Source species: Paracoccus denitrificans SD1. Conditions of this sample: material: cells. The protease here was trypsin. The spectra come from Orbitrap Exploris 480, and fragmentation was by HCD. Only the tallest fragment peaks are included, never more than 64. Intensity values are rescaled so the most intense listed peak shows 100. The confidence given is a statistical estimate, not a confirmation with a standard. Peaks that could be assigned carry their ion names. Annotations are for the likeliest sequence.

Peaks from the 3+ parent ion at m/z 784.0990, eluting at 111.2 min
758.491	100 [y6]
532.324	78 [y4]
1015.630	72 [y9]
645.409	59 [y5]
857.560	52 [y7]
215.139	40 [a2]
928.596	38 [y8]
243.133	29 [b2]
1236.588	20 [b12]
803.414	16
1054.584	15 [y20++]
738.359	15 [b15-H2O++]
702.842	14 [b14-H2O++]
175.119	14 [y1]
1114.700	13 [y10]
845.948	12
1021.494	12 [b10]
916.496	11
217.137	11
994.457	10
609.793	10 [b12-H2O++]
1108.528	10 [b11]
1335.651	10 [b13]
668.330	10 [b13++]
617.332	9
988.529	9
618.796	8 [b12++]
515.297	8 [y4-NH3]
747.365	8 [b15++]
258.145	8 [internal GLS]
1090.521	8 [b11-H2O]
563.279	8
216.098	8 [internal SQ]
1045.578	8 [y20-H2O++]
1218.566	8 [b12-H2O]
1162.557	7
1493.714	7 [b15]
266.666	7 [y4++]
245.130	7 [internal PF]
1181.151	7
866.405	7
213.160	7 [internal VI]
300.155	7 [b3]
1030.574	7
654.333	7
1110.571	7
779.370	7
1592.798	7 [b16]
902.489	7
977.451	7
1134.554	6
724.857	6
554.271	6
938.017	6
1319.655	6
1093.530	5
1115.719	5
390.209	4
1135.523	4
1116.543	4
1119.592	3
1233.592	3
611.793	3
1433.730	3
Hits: {"LEGADLDHGLSQVSAVILPFIR": "firm"}
Modified residues: none
Elemental formula: C106H172N28O32
Calculated monoisotopic mass: 2349.2692 Da
Error: +2.5 ppm
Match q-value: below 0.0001
Source protein: site-specific DNA-methyltransferase (adenine-specific) (Pden_1525, A1B281)
Location: 1432-1453
Neutral mass: 2349.275 Da
Likely co-fragmented peptide: RGELAFGTVDSWLIWNLTGGR, charge 3, m/z 783.41; its peaks: y4 390.209, y6 617.332, y7 803.414, y8 916.496